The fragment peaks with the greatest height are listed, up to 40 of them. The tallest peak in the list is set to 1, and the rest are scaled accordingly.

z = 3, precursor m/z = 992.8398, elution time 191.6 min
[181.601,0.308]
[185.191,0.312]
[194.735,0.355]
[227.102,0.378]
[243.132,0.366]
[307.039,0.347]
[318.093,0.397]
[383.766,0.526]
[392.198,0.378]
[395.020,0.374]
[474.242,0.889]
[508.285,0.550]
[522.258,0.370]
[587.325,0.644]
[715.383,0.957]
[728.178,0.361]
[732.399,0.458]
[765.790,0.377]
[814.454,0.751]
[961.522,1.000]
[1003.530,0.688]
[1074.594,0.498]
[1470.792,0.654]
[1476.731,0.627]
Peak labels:
mz,ion
243.132,int. EL
392.198,b3
474.242,y4
587.325,y5
715.383,y6
814.454,y7
961.522,y8
1074.594,y9
1476.731,y13
Best candidate: LMFANPVDIDVWVTGDELFVQIGNQR (prob. 90%)
Chemical formula: C135H206N34O40S
Monoisotopic mass: 2975.4851 Da
Error: +4.2 ppm
Share of listed intensity explained: 49%
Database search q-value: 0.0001
Protein: Putative arsenical pump-driving ATPase (CT1945, Q46366)
Residues: 335-360
Taxon: Chlorobaculum tepidum
Observed mass: 2975.498 Da
Order taken from the database: L1-F3, A4-V13, T14-E17, G23-R26

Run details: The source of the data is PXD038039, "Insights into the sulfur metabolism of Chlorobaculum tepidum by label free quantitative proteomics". Sample origin: Chlorobaculum tepidum TLS. Recorded for this sample: material: whole cell lysate; time: 40 hours post incubation. Proteolysis: trypsin. Dissociation method: HCD.